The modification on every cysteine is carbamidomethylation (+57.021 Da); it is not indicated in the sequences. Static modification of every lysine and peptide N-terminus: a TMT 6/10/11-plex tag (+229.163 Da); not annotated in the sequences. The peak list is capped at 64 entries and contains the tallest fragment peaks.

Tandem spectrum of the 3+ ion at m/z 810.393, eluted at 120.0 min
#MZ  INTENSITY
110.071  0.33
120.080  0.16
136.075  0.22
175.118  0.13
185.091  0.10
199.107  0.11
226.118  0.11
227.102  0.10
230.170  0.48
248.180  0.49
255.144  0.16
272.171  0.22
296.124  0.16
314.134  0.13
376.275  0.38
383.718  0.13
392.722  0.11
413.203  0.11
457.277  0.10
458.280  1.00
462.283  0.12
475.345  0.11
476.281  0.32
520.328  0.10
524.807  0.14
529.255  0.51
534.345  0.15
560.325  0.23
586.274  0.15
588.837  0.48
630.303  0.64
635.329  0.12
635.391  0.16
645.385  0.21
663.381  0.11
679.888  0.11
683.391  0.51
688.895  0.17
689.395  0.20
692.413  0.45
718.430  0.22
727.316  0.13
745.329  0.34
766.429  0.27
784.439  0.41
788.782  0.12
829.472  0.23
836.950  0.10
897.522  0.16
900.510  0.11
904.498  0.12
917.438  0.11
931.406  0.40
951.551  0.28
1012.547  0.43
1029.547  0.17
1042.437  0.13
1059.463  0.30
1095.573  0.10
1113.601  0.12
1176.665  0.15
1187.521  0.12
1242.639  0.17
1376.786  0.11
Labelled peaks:
mz,ion
175.118,y1 +R
272.171,y2 +P
529.255,y4 +PC
630.303,y5 +T
745.329,y6 +D
931.406,y7 +W
1059.463,y8 +Q
1187.521,y9 +Q
458.280,b2 +LD
683.391,b4 +PQ
784.439,b5 +T
897.522,b6 +L
1012.547,b7 +D
1113.601,b8 +T
1242.639,b9 +E
255.144,y2-NH3
727.316,y6-H2O
1042.437,y8-NH3
766.429,b5-H2O
199.107,internal-TP
226.118,internal-PQ
296.124,internal-DTP-H2O
314.134,internal-DTP
230.170,cleaved tag
Likeliest peptide: LDPQTLDTEQQWDTPCPR
Confidence in the match: 0.99
PTMs: only the fixed ones
Backbone bonds with an ion: 14 of 17
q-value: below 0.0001
Protein: Olfactomedin like 3 (OLFML3, A0ABI8ADT0)
Protein positions: 281-298
Species: Felis catus
Measured neutral mass: 2428.157 Da

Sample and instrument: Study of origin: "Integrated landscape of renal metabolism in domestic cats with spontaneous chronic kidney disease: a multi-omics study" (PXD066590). Biological source: Felis catus. Recorded for this sample: material: kidney cortex. The proteins had been digested by trypsin. Data acquired on Orbitrap Fusion Lumos.